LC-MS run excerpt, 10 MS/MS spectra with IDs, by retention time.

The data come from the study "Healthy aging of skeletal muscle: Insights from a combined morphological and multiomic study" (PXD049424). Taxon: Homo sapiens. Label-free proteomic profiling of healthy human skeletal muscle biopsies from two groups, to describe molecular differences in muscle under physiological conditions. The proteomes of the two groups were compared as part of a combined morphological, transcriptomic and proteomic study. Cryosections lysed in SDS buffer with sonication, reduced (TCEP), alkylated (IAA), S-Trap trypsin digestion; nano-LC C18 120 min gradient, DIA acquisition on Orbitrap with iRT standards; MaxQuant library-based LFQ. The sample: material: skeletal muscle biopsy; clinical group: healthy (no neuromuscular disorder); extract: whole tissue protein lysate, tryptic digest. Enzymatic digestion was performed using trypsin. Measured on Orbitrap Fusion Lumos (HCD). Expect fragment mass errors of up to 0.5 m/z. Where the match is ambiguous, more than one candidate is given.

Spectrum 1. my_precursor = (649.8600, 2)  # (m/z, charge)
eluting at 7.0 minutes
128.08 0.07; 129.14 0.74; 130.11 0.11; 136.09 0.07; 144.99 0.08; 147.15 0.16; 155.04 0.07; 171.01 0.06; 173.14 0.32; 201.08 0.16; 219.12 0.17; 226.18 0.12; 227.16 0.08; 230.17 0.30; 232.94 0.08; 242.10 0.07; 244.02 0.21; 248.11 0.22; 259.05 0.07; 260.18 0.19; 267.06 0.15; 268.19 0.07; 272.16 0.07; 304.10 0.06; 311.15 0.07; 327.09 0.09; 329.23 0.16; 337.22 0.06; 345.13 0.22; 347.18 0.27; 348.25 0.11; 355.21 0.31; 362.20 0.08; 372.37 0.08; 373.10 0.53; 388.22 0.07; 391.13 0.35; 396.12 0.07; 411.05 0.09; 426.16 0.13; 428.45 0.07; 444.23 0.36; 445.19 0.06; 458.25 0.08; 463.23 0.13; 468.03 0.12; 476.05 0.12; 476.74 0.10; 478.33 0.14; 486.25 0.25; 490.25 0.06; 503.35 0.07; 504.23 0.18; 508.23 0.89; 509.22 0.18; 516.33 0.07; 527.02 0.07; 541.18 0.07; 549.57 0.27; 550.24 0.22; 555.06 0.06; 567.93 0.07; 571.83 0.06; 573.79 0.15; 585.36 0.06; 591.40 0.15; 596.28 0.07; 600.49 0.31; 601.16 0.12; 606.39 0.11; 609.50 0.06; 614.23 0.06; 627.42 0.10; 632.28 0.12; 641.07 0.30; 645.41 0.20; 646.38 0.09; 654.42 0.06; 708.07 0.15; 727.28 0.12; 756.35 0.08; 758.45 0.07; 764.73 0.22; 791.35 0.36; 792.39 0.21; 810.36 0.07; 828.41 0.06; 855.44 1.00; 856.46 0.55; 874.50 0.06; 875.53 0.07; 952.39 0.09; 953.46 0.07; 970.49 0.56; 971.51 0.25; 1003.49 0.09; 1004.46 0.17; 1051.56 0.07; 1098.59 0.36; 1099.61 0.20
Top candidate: VTKDPIHPYTK
How sure: very high, 99%
Elemental formula: C60H95N15O17
Organism: Homo sapiens
Observed mass: 1297.705 Da
Fragment annotation: 129.14 is y1-H2O | 136.09 is immonium Y | 147.15 is y1 | 173.14 is a2 | 201.08 is b2 | 230.17 is y2-H2O | 248.11 is y2 | 311.15 is b3-H2O | 329.23 is b3 | 411.05 is y3 | 426.16 is b4-H2O | 444.23 is b4 | 445.19 is b4 iso1 | 490.25 is y4-H2O | 508.23 is y4 | 509.22 is y4 iso1 | 541.18 is b5 | 600.49 is y10^2+ | 641.07 is parent-H2O^2+ | 645.41 is y5 | 646.38 is y5 iso1 | 654.42 is b6 | 758.45 is y6 | 791.35 is b7 | 792.39 is b7 iso1 | 855.44 is y7 | 856.46 is y7 iso1 | 970.49 is y8 | 971.51 is y8 iso1 | 1051.56 is b9 | 1098.59 is y9 | 1099.61 is y9 iso1

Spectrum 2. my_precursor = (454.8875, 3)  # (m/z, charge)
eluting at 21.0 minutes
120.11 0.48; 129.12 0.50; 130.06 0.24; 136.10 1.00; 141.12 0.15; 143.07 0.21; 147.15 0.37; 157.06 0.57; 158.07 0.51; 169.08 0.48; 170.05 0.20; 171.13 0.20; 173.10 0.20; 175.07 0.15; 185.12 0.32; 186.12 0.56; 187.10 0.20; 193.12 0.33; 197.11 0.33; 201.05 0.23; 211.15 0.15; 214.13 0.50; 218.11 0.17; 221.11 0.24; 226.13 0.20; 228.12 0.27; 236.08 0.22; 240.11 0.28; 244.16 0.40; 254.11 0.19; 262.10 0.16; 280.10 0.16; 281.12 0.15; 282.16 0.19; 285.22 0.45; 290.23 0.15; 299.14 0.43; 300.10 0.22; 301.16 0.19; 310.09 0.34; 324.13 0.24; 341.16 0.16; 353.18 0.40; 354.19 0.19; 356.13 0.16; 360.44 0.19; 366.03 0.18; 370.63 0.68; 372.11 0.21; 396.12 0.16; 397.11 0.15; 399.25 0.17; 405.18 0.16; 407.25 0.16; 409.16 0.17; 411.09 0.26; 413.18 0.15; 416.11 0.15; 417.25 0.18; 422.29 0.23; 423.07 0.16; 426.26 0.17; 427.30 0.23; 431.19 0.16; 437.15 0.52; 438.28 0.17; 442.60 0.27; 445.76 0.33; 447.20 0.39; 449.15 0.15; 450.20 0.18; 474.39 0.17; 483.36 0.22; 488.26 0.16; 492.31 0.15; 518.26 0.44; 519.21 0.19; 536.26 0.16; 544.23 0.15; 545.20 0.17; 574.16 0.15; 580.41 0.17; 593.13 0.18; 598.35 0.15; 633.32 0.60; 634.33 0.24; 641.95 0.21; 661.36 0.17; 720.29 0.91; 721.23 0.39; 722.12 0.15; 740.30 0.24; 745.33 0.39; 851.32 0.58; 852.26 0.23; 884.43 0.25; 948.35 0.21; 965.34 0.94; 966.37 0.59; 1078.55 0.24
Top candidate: VNALNMSDAHYK
How sure: very high, 99%
Elemental formula: C58H91N17O19S
Organism: Homo sapiens
Observed mass: 1361.641 Da
Fragment annotation: 129.12 is y1-H2O | 136.10 is immonium Y | 147.15 is y1 | 186.12 is a2 | 197.11 is b2-NH3 | 214.13 is b2 | 285.22 is b3 | 310.09 is y2 | 426.26 is y7^2+ | 447.20 is y3 | 483.36 is y8^2+ | 518.26 is y4 | 519.21 is y4 iso1 | 633.32 is y5 | 634.33 is y5 iso1 | 720.29 is y6 | 721.23 is y6 iso1 | 851.32 is y7 | 852.26 is y7 iso1 | 965.34 is y8 | 966.37 is y8 iso1 | 1078.55 is y9

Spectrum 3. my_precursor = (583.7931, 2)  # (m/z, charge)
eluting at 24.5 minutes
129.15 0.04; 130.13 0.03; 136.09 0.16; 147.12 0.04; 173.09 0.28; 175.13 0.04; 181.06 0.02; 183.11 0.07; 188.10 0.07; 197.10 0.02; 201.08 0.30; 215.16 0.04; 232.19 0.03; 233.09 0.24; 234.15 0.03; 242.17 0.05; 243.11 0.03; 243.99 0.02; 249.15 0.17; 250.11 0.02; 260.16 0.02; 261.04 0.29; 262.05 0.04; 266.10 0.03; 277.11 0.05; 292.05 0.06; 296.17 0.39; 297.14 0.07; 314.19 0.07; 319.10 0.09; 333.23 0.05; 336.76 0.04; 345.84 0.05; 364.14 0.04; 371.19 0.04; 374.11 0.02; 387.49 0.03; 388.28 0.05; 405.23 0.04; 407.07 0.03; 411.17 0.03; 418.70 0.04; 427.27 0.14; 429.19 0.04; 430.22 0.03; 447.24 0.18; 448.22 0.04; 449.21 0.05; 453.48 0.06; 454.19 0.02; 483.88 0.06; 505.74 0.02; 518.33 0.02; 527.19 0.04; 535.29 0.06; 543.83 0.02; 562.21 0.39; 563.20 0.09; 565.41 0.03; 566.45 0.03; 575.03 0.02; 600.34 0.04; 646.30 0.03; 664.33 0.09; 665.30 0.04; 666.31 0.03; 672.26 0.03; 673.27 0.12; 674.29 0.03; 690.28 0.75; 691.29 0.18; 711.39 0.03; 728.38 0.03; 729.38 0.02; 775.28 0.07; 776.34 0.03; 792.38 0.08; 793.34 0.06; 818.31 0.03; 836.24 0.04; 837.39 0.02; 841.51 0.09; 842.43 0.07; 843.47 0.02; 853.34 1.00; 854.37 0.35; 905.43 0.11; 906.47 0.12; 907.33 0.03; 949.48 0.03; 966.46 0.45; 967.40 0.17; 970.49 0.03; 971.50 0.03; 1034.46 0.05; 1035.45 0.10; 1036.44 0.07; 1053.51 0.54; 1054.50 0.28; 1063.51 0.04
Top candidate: ISLYQDNTGR
How sure: very high, 99%
Elemental formula: C49H79N15O18
Organism: Homo sapiens
Observed mass: 1165.572 Da
Fragment annotation: 136.09 is immonium Y | 173.09 is a2 | 175.13 is y1 | 183.11 is b2-H2O | 201.08 is b2 | 232.19 is y2 | 296.17 is b3-H2O | 314.19 is b3 | 333.23 is y3 | 427.27 is y7^2+ | 429.19 is y4-H2O | 447.24 is y4 | 448.22 is y4 iso1 | 449.21 is a4 | 562.21 is y5 | 563.20 is y5 iso1 | 672.26 is y6-H2O | 673.27 is y6-NH3 | 674.29 is y6-NH3 iso1 | 690.28 is y6 | 691.29 is y6 iso1 | 853.34 is y7 | 854.37 is y7 iso1 | 966.46 is y8 | 967.40 is y8 iso1 | 1035.45 is y9-H2O | 1053.51 is y9 | 1054.50 is y9 iso1

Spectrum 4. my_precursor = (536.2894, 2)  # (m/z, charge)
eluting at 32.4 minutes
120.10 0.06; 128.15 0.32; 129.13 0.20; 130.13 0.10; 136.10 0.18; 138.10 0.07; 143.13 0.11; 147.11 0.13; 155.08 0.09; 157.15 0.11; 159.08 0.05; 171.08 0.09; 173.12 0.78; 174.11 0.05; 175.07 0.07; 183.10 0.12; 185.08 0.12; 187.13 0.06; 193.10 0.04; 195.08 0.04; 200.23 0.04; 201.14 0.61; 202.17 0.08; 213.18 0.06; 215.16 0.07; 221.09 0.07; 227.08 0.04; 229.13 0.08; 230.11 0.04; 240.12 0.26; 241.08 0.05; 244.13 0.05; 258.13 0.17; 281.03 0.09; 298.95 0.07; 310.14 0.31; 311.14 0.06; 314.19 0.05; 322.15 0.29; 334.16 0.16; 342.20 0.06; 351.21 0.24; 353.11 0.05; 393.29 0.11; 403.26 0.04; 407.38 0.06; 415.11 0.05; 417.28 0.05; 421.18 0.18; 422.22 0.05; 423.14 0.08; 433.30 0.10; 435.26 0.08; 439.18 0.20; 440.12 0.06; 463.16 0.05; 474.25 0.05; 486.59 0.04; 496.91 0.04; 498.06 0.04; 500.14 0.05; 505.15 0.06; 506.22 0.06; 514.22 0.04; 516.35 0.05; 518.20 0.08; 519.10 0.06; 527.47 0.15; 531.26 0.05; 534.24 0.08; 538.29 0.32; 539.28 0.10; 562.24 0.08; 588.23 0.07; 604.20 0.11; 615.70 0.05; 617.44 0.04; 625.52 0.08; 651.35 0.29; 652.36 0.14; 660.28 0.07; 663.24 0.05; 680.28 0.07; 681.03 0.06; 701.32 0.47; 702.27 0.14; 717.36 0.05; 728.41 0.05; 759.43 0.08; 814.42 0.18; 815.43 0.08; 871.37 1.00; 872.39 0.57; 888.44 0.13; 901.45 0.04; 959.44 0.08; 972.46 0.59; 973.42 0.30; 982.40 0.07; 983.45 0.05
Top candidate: VTGYIVEYK
How sure: very high, 99%
Elemental formula: C51H78N10O15
Organism: Homo sapiens
Observed mass: 1070.564 Da
Fragment annotation: 136.10 is immonium Y | 147.11 is y1 | 173.12 is a2 | 183.10 is b2-H2O | 201.14 is b2 | 240.12 is b3-H2O | 258.13 is b3 | 310.14 is y2 | 403.26 is b4-H2O | 421.18 is b4 | 439.18 is y3 | 440.12 is y3 iso1 | 516.35 is b5-H2O | 527.47 is parent-H2O^2+ | 534.24 is b5 | 538.29 is y4 | 539.28 is y4 iso1 | 651.35 is y5 | 652.36 is y5 iso1 | 814.42 is y6 | 815.43 is y6 iso1 | 871.37 is y7 | 872.39 is y7 iso1 | 972.46 is y8 | 973.42 is y8 iso1

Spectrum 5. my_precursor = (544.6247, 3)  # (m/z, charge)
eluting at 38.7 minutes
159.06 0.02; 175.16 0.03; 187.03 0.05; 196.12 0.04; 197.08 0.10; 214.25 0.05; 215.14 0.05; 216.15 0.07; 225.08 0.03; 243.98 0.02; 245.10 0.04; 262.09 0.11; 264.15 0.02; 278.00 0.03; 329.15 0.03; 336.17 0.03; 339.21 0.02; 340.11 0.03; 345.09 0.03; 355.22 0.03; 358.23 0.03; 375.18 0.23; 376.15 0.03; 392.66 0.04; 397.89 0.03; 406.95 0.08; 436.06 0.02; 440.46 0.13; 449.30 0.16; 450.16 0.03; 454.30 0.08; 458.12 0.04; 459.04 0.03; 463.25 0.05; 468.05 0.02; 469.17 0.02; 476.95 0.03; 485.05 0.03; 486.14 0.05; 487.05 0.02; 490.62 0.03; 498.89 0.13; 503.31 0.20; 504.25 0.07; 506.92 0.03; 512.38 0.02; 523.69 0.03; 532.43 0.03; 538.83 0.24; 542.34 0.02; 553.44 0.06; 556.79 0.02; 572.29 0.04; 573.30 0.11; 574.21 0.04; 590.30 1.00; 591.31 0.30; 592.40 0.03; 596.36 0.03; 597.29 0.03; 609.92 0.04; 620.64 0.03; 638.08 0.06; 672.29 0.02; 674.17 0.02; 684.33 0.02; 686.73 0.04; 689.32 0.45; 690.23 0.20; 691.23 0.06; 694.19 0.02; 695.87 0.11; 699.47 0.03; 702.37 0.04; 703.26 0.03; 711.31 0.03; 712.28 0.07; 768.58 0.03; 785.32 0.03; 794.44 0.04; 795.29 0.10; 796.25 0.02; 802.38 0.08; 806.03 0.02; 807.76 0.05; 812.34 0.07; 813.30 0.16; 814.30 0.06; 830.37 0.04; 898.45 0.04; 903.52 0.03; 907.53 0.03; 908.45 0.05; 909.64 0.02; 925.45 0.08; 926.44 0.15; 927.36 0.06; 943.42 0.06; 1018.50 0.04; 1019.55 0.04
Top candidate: QLDEKDTLVSQLSR
How sure: very high, 99%
Elemental formula: C68H118N20O26
Organism: Homo sapiens
Observed mass: 1630.852 Da
Fragment annotation: 175.16 is y1 | 225.08 is b2-NH3 | 262.09 is y2 | 329.15 is a3 | 340.11 is b3-NH3 | 375.18 is y3 | 376.15 is y3 iso1 | 469.17 is b4-NH3 | 486.14 is b4 | 503.31 is y4 | 504.25 is y4 iso1 | 538.83 is parent-H2O^3+ | 572.29 is y5-H2O | 590.30 is y5 | 591.31 is y5 iso1 | 689.32 is y6 | 690.23 is y6 iso1 | 695.87 is y12^2+ | 711.31 is b6-H2O | 712.28 is b6-NH3 | 802.38 is y7 | 813.30 is b7-NH3 | 814.30 is b7-NH3 iso1 | 830.37 is b7 | 903.52 is y8 | 926.44 is b8-NH3 | 927.36 is b8-NH3 iso1 | 943.42 is b8 | 1018.50 is y9

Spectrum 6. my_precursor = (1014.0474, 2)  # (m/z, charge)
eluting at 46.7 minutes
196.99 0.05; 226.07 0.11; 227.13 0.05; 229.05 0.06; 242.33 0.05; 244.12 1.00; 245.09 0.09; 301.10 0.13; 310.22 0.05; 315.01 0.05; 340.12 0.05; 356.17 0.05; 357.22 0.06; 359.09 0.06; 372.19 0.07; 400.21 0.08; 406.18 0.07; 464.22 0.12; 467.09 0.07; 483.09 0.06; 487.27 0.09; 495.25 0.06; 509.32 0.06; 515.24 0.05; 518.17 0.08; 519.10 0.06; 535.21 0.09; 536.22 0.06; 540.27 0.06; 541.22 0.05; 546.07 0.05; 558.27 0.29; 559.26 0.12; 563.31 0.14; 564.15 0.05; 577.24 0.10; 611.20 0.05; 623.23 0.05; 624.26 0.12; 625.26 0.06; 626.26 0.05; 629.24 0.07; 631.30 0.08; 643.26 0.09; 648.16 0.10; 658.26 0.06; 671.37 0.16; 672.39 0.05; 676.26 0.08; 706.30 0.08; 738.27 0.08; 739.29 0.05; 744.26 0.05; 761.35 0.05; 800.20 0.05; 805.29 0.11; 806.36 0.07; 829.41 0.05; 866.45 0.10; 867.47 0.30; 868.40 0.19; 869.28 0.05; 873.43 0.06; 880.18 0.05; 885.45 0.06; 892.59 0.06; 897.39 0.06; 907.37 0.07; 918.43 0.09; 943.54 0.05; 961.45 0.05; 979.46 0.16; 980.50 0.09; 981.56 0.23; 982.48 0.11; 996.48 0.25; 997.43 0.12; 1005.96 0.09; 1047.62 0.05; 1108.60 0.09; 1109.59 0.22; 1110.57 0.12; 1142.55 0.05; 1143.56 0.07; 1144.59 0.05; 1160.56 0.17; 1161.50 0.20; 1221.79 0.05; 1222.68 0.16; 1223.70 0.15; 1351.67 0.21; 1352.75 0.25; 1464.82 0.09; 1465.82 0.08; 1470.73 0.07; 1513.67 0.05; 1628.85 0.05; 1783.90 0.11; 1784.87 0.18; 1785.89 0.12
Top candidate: VGGGEYIELKNPVIAQDPK
How sure: very high, 99%
Elemental formula: C91H147N23O29
Organism: Homo sapiens
Observed mass: 2026.080 Da
Fragment annotation: 226.07 is y2-H2O | 244.12 is y2 | 359.09 is y3 | 372.19 is a5 | 400.21 is b5 | 487.27 is y4 | 535.21 is a6 | 540.27 is y5-H2O | 558.27 is y5 | 559.26 is y5 iso1 | 563.31 is b6 | 564.15 is b6 iso1 | 658.26 is b7-H2O | 671.37 is y6 | 672.39 is y6 iso1 | 676.26 is b7 | 805.29 is b8 | 806.36 is b8 iso1 | 867.47 is y8 | 868.40 is y8 iso1 | 907.37 is y16^2+ | 918.43 is b9 | 981.56 is y9 | 982.48 is y9 iso1 | 1005.96 is parent-NH3^2+ | 1109.59 is y10 | 1110.57 is y10 iso1 | 1142.55 is b11-H2O | 1143.56 is b11-NH3 | 1144.59 is b11-NH3 iso1 | 1160.56 is b11 | 1222.68 is y11 | 1223.70 is y11 iso1 | 1351.67 is y12 | 1464.82 is y13 | 1465.82 is y13 iso1 | 1783.90 is b17

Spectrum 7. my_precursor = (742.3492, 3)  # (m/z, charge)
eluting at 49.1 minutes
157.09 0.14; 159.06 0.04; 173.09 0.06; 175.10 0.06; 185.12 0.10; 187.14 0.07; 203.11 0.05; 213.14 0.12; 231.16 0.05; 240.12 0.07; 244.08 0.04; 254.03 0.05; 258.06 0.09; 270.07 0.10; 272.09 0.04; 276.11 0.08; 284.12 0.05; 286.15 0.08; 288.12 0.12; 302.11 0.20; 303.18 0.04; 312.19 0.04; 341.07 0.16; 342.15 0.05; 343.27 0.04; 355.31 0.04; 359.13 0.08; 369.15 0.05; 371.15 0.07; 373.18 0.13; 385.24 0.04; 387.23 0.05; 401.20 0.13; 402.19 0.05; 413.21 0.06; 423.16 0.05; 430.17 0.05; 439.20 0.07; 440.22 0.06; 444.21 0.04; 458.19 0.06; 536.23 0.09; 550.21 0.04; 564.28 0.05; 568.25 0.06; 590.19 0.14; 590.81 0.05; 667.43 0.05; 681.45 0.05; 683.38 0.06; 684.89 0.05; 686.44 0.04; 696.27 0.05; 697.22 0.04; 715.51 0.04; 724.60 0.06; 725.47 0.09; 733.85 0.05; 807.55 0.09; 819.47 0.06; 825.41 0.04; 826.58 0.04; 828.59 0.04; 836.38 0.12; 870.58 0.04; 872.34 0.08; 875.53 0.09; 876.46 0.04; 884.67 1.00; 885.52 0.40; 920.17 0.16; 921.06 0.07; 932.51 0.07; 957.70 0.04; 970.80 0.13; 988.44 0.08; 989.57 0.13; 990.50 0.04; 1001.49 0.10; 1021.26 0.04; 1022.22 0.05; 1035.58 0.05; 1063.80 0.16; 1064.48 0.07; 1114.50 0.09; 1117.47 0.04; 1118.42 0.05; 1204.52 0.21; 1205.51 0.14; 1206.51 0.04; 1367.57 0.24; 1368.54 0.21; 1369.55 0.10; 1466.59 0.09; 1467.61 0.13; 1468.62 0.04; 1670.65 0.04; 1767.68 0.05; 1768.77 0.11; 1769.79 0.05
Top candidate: VGETAPGFVYSEYEKEYEK
How sure: very high, 99%
Elemental formula: C102H145N21O35
Organism: Homo sapiens
Observed mass: 2224.026 Da
Fragment annotation: 157.09 is b2 | 258.06 is a3 or y2-H2O | 276.11 is y2 | 286.15 is b3 | 359.13 is a4 | 369.15 is b4-H2O | 387.23 is b4 | 413.21 is y6^2+ | 439.20 is y3 | 458.19 is b5 | 568.25 is y4 | 590.19 is y14^3+ | 696.27 is y5 | 733.85 is y11^2+ | 807.55 is y12^2+ | 825.41 is y6 | 836.38 is y13^2+ | 875.53 is y14-H2O^2+ | 884.67 is y14^2+ | 920.17 is y15^2+ | 970.80 is y16^2+ | 988.44 is y7 | 1063.80 is y18^2+ | 1117.47 is y8 | 1204.52 is y9 | 1205.51 is y9 iso1 | 1367.57 is y10 | 1368.54 is y10 iso1 | 1466.59 is y11 | 1670.65 is y13 | 1767.68 is y14 | 1768.77 is b16-H2O

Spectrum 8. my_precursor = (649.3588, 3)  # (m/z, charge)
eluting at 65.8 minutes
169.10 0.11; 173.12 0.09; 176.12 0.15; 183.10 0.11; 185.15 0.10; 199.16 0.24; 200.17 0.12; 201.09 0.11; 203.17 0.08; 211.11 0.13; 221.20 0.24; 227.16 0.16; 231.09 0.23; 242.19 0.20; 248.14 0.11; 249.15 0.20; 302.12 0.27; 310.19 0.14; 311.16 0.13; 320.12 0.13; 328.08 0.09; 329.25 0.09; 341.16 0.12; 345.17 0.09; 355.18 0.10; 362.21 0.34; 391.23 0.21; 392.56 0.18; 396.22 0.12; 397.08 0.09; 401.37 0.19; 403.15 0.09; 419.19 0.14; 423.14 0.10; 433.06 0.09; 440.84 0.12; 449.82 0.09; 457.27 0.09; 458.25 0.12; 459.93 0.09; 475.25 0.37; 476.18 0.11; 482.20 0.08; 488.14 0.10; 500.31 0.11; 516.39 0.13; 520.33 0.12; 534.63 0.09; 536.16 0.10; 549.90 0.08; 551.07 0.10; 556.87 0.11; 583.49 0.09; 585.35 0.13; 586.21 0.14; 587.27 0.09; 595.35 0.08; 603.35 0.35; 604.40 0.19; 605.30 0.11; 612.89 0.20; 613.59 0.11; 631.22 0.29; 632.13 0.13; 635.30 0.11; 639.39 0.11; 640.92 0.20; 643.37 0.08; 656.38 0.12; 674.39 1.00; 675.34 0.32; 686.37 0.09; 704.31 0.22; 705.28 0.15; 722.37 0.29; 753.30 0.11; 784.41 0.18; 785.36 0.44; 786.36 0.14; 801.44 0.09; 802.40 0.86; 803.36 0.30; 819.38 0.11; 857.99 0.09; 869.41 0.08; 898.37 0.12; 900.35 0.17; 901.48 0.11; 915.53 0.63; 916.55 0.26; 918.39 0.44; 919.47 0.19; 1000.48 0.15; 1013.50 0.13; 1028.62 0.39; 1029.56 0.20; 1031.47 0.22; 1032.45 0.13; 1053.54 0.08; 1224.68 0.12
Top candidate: FTAVTDSPVLLQAQLNTK
How sure: very high, 99%
Elemental formula: C87H144N22O28
Organism: Homo sapiens
Observed mass: 1945.055 Da
Fragment annotation: 231.09 is b2-H2O or y2-NH3 | 248.14 is y2 | 249.15 is b2 | 302.12 is b3-H2O or y5^2+ | 320.12 is b3 | 345.17 is y3-NH3 | 362.21 is y3 | 391.23 is a4 | 419.19 is b4 | 457.27 is y4-H2O | 458.25 is y4-NH3 or y8^2+ | 459.93 is b9^2+ | 475.25 is y4 | 476.18 is y4 iso1 | 516.39 is b10^2+ | 520.33 is b5 | 585.35 is y5-H2O | 603.35 is y5 | 612.89 is y11^2+ | 635.30 is b6 | 656.38 is y12^2+ or y6-H2O | 674.39 is y6 | 675.34 is y6 iso1 | 704.31 is b7-H2O | 722.37 is b7 | 802.40 is y7 | 803.36 is y7 iso1 | 819.38 is b8 | 915.53 is y8 | 916.55 is y8 iso1 | 918.39 is b9 | 919.47 is b9 iso1 | 1013.50 is b10-H2O | 1028.62 is y9 | 1029.56 is y9 iso1 | 1031.47 is b10 | 1032.45 is b10 iso1 | 1224.68 is y11

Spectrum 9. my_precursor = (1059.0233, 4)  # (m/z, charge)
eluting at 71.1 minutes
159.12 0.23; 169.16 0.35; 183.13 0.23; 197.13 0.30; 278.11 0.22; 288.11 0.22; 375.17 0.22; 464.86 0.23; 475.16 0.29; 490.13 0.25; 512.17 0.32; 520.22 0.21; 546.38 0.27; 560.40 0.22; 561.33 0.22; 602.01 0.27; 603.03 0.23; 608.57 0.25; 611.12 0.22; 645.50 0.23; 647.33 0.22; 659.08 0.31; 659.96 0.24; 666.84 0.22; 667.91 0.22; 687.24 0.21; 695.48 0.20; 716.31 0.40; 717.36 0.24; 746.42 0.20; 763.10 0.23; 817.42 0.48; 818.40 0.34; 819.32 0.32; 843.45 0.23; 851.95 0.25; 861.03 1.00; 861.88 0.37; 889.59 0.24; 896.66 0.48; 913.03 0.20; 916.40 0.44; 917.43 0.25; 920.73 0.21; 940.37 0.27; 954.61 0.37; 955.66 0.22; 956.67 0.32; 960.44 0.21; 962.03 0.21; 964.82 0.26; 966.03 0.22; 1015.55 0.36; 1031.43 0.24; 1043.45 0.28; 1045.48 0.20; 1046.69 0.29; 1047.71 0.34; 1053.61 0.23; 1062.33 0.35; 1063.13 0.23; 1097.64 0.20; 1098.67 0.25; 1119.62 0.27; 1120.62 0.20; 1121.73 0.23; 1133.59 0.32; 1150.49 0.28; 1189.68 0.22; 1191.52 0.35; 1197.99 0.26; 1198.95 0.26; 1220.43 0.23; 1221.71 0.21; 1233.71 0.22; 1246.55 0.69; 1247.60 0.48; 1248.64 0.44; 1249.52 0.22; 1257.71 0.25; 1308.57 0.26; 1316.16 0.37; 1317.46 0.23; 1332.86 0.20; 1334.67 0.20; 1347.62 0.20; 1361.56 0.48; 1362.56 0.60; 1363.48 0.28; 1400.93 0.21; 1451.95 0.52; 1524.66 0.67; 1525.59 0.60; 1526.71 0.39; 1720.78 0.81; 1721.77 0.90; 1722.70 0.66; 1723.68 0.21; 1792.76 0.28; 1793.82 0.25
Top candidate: IPGPPGKPVIYNVTSDGM(+15.99)SLTWDAPVYDGGSEVTGFHVEK
How sure: very high, 99%
Elemental formula: C191H286N46O61S
Organism: Homo sapiens
Observed mass: 4232.064 Da
Fragment annotation: 159.12 is immonium W | 183.13 is a2 | 375.17 is y3 | 512.17 is y4 | 560.40 is b11^2+ | 647.33 is b7 | 666.84 is b13^2+ | 716.31 is y6 | 817.42 is y7 | 843.45 is b9 | 861.03 is y16^2+ | 896.66 is y17^2+ | 916.40 is y8 | 917.43 is y8 iso1 | 956.67 is b10 | 1045.48 is y9 | 1097.64 is y20^2+ | 1119.62 is b11 | 1120.62 is b11 iso1 | 1189.68 is y11 | 1197.99 is y22^2+ | 1221.71 is b23^2+ | 1233.71 is b12 | 1246.55 is y12 | 1247.60 is y12 iso1 | 1332.86 is b13 | 1361.56 is y13 | 1400.93 is y26^2+ | 1524.66 is y14 | 1525.59 is y14 iso1 | 1720.78 is y16 | 1721.77 is y16 iso1

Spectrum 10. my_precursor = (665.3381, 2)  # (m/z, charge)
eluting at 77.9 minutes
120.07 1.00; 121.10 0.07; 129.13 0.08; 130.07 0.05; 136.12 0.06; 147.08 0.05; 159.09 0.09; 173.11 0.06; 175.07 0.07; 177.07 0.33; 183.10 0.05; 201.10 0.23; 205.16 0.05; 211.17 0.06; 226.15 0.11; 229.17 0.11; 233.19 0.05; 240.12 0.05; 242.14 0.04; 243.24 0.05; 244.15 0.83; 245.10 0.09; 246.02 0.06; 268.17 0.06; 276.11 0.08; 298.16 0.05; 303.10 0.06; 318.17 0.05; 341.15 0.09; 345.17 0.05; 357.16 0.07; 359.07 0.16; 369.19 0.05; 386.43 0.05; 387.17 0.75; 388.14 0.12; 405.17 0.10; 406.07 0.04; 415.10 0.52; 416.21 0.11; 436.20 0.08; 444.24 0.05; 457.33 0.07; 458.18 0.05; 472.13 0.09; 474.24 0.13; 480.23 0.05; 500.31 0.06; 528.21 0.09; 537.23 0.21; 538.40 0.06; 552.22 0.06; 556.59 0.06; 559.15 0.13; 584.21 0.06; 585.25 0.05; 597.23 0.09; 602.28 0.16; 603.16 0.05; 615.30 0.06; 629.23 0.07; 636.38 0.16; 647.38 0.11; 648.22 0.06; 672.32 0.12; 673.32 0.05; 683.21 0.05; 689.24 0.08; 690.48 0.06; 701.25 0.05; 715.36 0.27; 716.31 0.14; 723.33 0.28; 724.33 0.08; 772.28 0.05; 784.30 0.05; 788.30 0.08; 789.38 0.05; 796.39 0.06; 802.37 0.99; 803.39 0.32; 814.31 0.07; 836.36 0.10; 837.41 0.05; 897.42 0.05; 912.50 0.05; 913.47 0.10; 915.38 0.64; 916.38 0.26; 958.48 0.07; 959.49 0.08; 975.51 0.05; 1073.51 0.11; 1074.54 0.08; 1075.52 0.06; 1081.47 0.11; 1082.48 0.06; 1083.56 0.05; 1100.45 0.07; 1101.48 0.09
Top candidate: (-17.03)-QVGFLSLQDDPK
How sure: very high, 99%
Elemental formula: C60H92N14O20
Organism: Homo sapiens
Observed mass: 1328.662 Da
Fragment annotation: 120.07 is immonium F | 129.13 is y1-H2O | 147.08 is y1 | 183.10 is a2 | 211.17 is b2 | 226.15 is y2-H2O | 240.12 is a3 | 244.15 is y2 | 268.17 is b3 | 341.15 is y3-H2O | 359.07 is y3 | 387.17 is a4 | 415.10 is b4 | 416.21 is b4 iso1 | 474.24 is y4 | 500.31 is a5 | 528.21 is b5 | 584.21 is y5-H2O | 597.23 is b6-H2O | 602.28 is y5 | 603.16 is y5 iso1 | 615.30 is b6 | 715.36 is y6 | 716.31 is y6 iso1 | 784.30 is y7-H2O | 802.37 is y7 | 803.39 is y7 iso1 | 897.42 is y8-H2O | 915.38 is y8 | 916.38 is y8 iso1